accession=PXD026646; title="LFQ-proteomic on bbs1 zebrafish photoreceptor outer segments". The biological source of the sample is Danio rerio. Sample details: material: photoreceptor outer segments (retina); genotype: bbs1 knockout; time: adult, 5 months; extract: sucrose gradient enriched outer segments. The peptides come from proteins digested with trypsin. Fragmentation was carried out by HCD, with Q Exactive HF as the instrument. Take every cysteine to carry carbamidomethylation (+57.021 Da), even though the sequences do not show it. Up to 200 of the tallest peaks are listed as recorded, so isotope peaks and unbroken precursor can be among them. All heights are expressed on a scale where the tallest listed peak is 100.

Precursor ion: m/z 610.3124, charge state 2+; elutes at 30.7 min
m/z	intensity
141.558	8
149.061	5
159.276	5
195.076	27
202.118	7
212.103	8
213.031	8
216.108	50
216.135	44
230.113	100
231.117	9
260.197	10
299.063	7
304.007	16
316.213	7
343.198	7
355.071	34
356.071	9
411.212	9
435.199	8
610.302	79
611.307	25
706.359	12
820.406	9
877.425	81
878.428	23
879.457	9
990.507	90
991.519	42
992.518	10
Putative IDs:
1. TQIGNTESELK | 99%
Molecular formula: C50H86N14O21; Calculated mass: 1218.6092 Da; Bond coverage: 5 of 10; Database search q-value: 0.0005; Taxon: Danio rerio
Annotation:
202.118 a2
212.103 b2-H2O
230.113 b2
231.117 b2 M+1
260.197 y2
343.198 b3
706.359 y6
820.406 y7
877.425 y8
878.428 y8 M+1
990.507 y9
991.519 y9 M+1
992.518 y9 M+2